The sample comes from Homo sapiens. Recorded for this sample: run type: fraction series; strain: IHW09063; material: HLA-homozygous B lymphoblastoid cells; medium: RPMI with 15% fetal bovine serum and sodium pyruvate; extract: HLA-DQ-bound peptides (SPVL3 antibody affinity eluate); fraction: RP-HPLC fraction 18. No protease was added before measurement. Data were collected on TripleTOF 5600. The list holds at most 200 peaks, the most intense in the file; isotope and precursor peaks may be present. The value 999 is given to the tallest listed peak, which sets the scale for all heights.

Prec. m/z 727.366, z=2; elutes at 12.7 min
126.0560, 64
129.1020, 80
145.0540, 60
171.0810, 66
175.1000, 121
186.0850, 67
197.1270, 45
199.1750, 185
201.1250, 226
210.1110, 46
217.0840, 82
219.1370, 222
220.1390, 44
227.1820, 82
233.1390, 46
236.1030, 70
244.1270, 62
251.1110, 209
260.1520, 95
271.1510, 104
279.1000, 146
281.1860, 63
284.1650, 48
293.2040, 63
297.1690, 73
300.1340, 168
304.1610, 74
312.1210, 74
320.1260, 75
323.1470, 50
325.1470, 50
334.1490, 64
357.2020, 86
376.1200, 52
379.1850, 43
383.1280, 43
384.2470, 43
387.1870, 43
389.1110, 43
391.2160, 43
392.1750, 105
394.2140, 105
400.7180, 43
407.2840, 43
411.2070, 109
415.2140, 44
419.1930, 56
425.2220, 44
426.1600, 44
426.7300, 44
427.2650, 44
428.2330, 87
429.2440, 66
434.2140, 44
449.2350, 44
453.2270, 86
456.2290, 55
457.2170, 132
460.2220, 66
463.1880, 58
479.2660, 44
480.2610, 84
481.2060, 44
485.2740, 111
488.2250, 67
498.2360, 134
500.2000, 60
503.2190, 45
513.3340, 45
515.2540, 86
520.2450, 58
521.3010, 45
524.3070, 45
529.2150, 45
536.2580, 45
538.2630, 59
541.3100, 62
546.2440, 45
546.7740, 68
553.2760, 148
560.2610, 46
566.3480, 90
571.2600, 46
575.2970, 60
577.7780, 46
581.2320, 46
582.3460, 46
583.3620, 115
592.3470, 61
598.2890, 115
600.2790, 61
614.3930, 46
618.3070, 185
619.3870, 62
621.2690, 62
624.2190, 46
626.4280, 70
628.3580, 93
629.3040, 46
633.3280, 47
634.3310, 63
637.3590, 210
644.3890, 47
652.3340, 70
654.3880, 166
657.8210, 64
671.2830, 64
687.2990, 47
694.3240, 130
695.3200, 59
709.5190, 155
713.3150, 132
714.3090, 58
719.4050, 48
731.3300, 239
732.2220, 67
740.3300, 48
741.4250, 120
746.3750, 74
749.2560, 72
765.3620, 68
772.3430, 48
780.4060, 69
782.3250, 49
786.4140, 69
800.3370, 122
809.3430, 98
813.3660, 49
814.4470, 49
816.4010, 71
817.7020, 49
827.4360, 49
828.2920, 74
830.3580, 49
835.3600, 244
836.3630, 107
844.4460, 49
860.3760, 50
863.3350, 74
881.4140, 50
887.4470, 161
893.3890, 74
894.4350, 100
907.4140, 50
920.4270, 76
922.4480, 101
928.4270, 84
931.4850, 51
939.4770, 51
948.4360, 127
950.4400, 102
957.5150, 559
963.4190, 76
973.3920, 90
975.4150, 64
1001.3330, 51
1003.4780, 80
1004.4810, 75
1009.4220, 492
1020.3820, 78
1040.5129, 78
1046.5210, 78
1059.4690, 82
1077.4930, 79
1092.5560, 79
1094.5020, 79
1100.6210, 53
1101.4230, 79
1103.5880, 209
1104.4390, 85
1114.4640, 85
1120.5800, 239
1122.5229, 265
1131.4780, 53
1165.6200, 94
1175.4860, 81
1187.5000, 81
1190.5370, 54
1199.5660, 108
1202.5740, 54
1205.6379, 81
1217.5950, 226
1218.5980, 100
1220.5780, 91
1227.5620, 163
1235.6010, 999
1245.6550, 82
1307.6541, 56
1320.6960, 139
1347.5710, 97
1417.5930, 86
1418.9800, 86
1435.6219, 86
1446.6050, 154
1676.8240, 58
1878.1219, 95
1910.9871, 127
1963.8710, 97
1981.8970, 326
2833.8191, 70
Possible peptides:
1) LIKNNASTDYDLS 0.99
PTMs: none | Molecular formula: C62H100N16O24 | Monoisotopic mass: 1452.7096 Da | Matched intensity: 23% | Bond coverage: 7 of 12 | From protein: Large ribosomal subunit protein uL3 (RPL3, P39023) | Taxon: Homo sapiens
Matched peaks: 201.1250 = y2-H2O | 219.1370 = y2 | 220.1390 = y2 isotope | 227.1820 = b2 | 300.1340 = int NNA | 428.2330 = int KNNA | 479.2660 = b9²⁺ | 566.3480 = b5-NH3 | 583.3620 = b5 | 618.3070 = b11²⁺ | 654.3880 = b6 | 713.3150 = y6 | 714.3090 = y6 isotope | 741.4250 = b7 | 782.3250 = y7-H2O | 800.3370 = y7 | 957.5150 = b9 | 1120.5800 = b10 | 1217.5950 = b11-H2O | 1218.5980 = b11-H2O isotope | 1227.5620 = y11 | 1235.6010 = b11